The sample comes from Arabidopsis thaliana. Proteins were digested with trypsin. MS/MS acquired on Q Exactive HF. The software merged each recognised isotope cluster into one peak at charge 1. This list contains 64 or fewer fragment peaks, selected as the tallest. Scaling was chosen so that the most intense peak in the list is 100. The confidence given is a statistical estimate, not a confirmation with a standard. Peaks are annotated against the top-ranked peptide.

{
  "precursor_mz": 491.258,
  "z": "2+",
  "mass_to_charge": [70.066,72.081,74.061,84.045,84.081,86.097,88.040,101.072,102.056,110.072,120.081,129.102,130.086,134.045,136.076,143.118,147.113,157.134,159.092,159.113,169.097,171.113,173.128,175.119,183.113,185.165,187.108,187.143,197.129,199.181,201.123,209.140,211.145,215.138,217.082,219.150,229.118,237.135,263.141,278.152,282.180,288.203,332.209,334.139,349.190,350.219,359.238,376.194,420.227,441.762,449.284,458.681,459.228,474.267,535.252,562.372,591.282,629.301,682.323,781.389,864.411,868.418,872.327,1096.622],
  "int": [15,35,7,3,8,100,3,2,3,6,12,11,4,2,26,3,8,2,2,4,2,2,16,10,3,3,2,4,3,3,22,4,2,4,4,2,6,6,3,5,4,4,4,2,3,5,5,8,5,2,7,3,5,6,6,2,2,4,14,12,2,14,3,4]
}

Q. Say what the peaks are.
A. 72.081 is imm. V | 84.081 is imm. K-NH3 | 86.097 is imm. L/I | 88.040 is imm. D | 120.081 is imm. F | 129.102 is y1-H2O | 130.086 is y1-NH3 | 147.113 is y1 | 159.113 is internal SV-CO | 169.097 is internal SV-H2O | 173.128 is a2 | 183.113 is b2-H2O | 187.108 is internal SV | 201.123 is b2 | 278.152 is y2 | 282.180 is b3-H2O | 334.139 is internal FDA | 349.190 is y3 | 420.227 is y4 | 535.252 is y5 | 682.323 is y6 | 781.389 is y7 | 868.418 is y8

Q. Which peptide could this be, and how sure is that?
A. {"LSVFDAAMK": "very strong, 99%"}

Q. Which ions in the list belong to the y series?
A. y1, y2, y3, y4, y5, y6, y7 and y8.

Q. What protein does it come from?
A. Aconitate hydratase 1 (ACO1, Q42560), residues 755 to 763.

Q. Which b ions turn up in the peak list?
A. b2.